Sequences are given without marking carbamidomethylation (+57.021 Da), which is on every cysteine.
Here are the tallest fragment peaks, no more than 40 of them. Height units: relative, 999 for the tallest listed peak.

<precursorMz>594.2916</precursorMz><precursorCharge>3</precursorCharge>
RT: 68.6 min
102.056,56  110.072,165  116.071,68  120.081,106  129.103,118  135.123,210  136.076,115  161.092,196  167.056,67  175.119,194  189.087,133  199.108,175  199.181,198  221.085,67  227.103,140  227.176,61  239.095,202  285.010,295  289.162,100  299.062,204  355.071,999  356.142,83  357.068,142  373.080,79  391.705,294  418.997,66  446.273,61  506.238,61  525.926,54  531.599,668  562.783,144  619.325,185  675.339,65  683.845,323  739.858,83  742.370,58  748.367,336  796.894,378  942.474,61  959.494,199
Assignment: TSPEELLNDHARENR
Posterior probability: 0.99
Could also be: none found
Chemical formula: C72H117N25O28
Calculated mass: 1779.8500 Da
Error: +1.7 ppm
Share of listed intensity explained: 47%
Bonds covered: 9 of 14
Order not fixed by the main ion series: T1-S2, N8-D9, H10-E13
Labelled peaks: imm. E = 102.056, imm. H = 110.072, a2 = 161.092, y1 = 175.119, b2 = 189.087, y2 = 289.162, y6^2+ = 391.705, y8^2+ = 506.238, y13^3+ = 531.599, y9^2+ = 562.783, y10^2+ = 619.325, y11-NH3^2+ = 675.339, y11^2+ = 683.845, y12-NH3^2+ = 739.858, y12^2+ = 748.367, y13^2+ = 796.894

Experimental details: The material is from Homo sapiens. Enzyme used for proteolysis: trypsin. MS/MS fragmentation: HCD.